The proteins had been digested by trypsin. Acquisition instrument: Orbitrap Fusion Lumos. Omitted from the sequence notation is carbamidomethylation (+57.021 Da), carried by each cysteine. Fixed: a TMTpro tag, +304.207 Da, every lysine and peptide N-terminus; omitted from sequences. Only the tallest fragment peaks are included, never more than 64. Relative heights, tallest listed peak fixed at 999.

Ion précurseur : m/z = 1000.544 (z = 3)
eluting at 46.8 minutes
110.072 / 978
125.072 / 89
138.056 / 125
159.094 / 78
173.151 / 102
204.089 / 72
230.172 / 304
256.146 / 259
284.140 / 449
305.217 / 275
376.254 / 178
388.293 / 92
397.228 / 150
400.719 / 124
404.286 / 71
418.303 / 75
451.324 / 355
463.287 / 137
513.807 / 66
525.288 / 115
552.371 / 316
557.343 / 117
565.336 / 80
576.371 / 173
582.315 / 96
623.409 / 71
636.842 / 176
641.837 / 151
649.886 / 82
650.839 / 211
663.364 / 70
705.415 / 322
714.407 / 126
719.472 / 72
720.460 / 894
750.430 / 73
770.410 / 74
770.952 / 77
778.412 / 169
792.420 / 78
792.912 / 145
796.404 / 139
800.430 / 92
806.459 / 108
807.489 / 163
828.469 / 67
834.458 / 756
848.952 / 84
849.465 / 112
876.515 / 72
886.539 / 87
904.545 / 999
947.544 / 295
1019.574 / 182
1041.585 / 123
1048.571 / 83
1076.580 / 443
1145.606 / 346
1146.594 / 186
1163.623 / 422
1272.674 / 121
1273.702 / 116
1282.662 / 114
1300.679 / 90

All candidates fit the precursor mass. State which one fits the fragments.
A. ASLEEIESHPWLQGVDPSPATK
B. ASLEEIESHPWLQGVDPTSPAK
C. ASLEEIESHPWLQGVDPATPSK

Pick A, ASLEEIESHPWLQGVDPSPATK. Ion matches (b and y): 18 for A, 16 for B and 16 for C.

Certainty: almost certain
Interpreted peaks:
110.07 imm(H)
159.09 imm(W)
256.15 int. PW-CO
284.14 int. PW
305.22 cleaved tag
376.25 b1
397.23 int. PWL
451.32 y1
463.29 b2
525.29 int. PWLQ
552.37 y2
576.37 b3
623.41 y3
641.84 b9-H2O++
650.84 b9++
705.42 b4
720.46 y4
806.46 a5
807.49 y5
834.46 b5
848.95 b12++
886.54 y6-H2O
904.55 y6
947.54 b6
1019.57 y7
1076.58 b7
1145.61 b8-H2O
1163.62 b8
1282.66 b9-H2O
1300.68 b9